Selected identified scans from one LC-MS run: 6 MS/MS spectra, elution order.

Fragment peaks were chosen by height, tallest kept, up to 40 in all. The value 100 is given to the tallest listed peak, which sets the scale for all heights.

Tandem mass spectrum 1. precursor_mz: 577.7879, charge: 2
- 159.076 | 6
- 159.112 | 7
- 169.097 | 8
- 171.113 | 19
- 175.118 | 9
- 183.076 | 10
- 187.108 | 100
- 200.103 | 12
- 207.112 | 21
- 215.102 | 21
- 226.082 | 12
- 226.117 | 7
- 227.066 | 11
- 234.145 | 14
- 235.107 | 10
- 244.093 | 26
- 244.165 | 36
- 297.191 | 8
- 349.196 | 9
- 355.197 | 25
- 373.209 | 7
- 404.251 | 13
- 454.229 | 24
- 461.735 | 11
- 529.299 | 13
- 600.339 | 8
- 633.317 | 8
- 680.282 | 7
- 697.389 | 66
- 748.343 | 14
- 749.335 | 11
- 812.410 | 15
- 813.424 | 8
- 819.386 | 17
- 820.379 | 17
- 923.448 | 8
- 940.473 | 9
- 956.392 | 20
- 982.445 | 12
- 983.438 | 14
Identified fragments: 169.097 is int. PA, 187.108 is a2, 215.102 is b2, 226.117 is int. PAG, 244.093 is int. QD, 244.165 is y2, 349.196 is y7++, 355.197 is y3-H2O, 373.209 is y3, 454.229 is int. PAGVE, 461.735 is y9-H2O++, 529.299 is y5, 600.339 is y6, 697.389 is y7, 812.410 is y8, 923.448 is y9-NH3, 940.473 is y9
Putative peptide: DVQDPAGVEPK
Confidence: 0.99
Next best: none close
Elemental formula: C49H79N13O19
Backbone bonds with an ion: 7 of 10
Precursor neutral mass: 1153.561 Da
Another precursor seems to contribute: VAYADNDGISK [z=2] - 171.113 is b2, 234.145 is y2, 404.251 is y4, 633.317 is y6, 748.343 is y7, 819.386 is y8, 982.445 is y9

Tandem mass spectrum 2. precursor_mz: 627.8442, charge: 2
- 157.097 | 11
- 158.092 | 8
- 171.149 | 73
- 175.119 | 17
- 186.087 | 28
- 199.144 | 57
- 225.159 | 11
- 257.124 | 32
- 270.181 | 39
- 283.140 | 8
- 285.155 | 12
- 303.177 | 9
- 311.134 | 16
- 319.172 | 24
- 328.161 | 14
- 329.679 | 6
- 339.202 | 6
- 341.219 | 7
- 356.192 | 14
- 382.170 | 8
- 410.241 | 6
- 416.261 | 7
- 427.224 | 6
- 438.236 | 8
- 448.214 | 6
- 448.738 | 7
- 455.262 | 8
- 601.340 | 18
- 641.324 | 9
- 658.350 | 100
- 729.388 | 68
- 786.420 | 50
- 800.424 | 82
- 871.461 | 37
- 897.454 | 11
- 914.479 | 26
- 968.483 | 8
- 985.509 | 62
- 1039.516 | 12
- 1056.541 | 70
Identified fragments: 158.092 is y1-NH3, 171.149 is a2, 175.119 is y1, 186.087 is int. AN, 199.144 is b2, 257.124 is int. ANA, 270.181 is b3, 285.155 is int. VAN, 319.172 is y3, 328.161 is int. ANAA, 329.679 is y6++, 356.192 is y7-H2O++, 427.224 is y9-H2O++, 438.236 is b5-NH3, 448.214 is y4, 455.262 is b5, 641.324 is y6-NH3, 658.350 is y6, 729.388 is y7, 800.424 is y8, 871.461 is y9, 968.483 is y10-NH3, 985.509 is y10, 1039.516 is y11-NH3, 1056.541 is y11
Putative peptide: VVANAAAPIEGSR
Confidence: 0.99
Next best: none close
Elemental formula: C53H91N17O18
Backbone bonds with an ion: 9 of 12
Precursor neutral mass: 1253.674 Da

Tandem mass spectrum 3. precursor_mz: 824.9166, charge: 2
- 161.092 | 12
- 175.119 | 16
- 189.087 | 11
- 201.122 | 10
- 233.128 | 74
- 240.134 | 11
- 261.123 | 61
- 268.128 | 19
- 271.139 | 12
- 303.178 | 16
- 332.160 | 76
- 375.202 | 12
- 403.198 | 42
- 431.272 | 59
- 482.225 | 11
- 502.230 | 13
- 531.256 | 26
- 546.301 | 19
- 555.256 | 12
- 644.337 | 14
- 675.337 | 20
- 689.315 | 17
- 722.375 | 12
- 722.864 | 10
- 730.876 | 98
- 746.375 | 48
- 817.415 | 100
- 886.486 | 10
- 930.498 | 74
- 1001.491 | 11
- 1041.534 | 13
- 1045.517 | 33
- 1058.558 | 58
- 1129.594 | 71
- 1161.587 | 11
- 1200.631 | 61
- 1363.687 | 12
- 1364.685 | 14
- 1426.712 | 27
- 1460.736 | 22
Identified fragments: 161.092 is a2, 189.087 is b2, 233.128 is int. PY-CO, 261.123 is int. PY, 268.128 is b3-H2O, 271.139 is int. AAQ, 332.160 is int. PYA, 403.198 is int. PYAA, 431.272 is y4, 502.230 is b5-H2O, 531.256 is int. PYAAQ, 546.301 is y5, 644.337 is int. PYAAQL, 675.337 is y6, 730.876 is y14++, 746.375 is y7, 817.415 is y8, 930.498 is y9, 1041.534 is y10-NH3, 1058.558 is y10, 1129.594 is y11, 1200.631 is y12, 1363.687 is y13, 1364.685 is y13 13C, 1460.736 is y14
Putative peptide: STPYAAQLAAEDAGRK
Confidence: 0.99
Next best: none close
Elemental formula: C70H113N21O25
Backbone bonds with an ion: 11 of 15
Precursor neutral mass: 1647.819 Da

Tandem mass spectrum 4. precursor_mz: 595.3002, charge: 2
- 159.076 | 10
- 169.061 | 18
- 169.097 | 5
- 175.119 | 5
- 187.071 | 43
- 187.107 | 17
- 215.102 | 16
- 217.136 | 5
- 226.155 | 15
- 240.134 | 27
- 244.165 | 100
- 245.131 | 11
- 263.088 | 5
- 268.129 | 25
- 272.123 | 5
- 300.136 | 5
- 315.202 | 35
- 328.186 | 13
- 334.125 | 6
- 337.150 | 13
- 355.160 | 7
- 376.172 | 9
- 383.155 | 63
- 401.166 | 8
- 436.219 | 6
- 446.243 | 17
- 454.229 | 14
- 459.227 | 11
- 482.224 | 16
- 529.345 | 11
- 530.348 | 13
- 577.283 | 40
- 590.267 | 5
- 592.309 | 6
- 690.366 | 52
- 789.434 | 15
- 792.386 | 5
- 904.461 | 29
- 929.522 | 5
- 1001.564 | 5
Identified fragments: 159.076 is a2, 169.061 is b2-H2O, 169.097 is int. AP, 187.071 is b2, 187.107 is int. VD-CO, 215.102 is int. VD, 217.136 is int. IM-CO, 226.155 is y2-H2O, 244.165 is y2, 245.131 is int. IM, 263.088 is int. MM, 268.129 is b3-H2O, 272.123 is int. GVD, 300.136 is int. MAP, 315.202 is y3, 328.186 is int. DVI, 334.125 is int. MMA, 376.172 is int. IMM, 383.155 is b4-H2O, 401.166 is b4, 446.243 is y4, 459.227 is int. DVIM, 482.224 is b5-H2O, 577.283 is y5, 690.366 is y6, 789.434 is y7, 904.461 is y8
Putative peptide: EGVDVIMMAPK
Confidence: 0.99
Next best: none close
Elemental formula: C51H88N12O16S2
Backbone bonds with an ion: 8 of 10
Precursor neutral mass: 1188.586 Da

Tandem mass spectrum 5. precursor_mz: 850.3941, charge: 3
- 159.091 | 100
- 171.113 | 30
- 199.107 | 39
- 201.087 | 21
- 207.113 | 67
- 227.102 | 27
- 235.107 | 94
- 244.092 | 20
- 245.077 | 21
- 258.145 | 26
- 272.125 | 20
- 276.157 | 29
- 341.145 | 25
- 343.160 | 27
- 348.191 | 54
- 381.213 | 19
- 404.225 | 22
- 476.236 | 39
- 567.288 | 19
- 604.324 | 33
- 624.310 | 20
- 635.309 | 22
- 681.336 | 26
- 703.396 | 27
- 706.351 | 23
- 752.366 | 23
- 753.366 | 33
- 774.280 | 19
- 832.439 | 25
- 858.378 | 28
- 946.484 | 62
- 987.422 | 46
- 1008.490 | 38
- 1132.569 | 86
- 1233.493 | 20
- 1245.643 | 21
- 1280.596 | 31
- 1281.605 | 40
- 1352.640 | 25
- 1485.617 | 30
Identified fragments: 159.091 is immonium W, 171.113 is a2, 199.107 is b2, 201.087 is int. AE, 227.102 is int. PE, 244.092 is int. EN, 245.077 is int. DE, 258.145 is y2-H2O, 276.157 is y2, 341.145 is int. PEN, 343.160 is int. NEV, 476.236 is y4, 604.324 is y5, 703.396 is y6, 832.439 is y7, 858.378 is b8, 946.484 is y8, 987.422 is b9, 1132.569 is y9, 1233.493 is b11, 1245.643 is y10
Putative peptide: TPENSTLDEMDALWNEVKAEEK
Confidence: 0.99
Next best: none close
Elemental formula: C108H169N27O42S
Backbone bonds with an ion: 12 of 21
Precursor neutral mass: 2548.160 Da

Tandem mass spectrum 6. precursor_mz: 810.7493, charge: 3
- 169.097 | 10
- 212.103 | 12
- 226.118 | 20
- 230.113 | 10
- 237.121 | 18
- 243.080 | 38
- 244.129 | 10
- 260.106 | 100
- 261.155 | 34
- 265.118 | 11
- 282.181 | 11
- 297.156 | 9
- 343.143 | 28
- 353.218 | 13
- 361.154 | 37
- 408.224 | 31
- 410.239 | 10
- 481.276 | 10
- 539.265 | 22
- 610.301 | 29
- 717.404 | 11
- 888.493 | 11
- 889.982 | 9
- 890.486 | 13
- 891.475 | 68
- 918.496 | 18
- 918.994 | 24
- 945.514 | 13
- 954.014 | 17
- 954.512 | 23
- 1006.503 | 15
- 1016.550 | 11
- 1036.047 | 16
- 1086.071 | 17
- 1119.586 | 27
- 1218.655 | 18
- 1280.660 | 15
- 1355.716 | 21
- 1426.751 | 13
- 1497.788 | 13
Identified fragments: 169.097 is int. PA, 212.103 is int. QT-H2O, 226.118 is int. AGP, 230.113 is int. QT, 237.121 is int. TY-CO, 243.080 is b2-NH3, 244.129 is y2-NH3, 260.106 is b2, 261.155 is y2, 265.118 is int. TY, 282.181 is int. PAL, 297.156 is int. AGPA, 343.143 is b3-H2O, 353.218 is int. PALA, 361.154 is b3, 408.224 is y3, 539.265 is y4, 610.301 is y5, 889.982 is y17++, 890.486 is y17++ 13C, 891.475 is y8, 918.496 is y18++, 918.994 is y18++ 13C, 954.014 is y19++, 954.512 is y19++ 13C, 1006.503 is y9, 1086.071 is y21++, 1119.586 is y10, 1218.655 is y11, 1355.716 is y12, 1426.751 is y13, 1497.788 is y14
Putative peptide: MQTYAGPALAAHVIDPAIAMFNK
Confidence: 0.99
Next best: none close
Elemental formula: C110H172N28O30S2
Backbone bonds with an ion: 16 of 22
Precursor neutral mass: 2429.226 Da

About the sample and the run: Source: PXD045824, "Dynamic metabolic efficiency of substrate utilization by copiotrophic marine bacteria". Species in the dataset: Alteromonas macleodii and Ruegeria pomeroyi DSS-3. Two copiotrophic marine bacteria, Ruegeria pomeroyi DSS-3 and Alteromonas macleodii MIT1002, were grown in batch culture on glucose, acetate, or both at equal carbon equivalents. Growth, uptake, respiration and gene and protein expression were followed through the growth cycle to understand determinants of bacterial growth and carbon use efficiency. Proteomes of biological triplicates were measured by label-free LC-MS/MS. Recorded for this sample: strain: DSS-3; material: cells; medium: acetate. Peptides were produced with trypsin as the protease. Run on Orbitrap Fusion.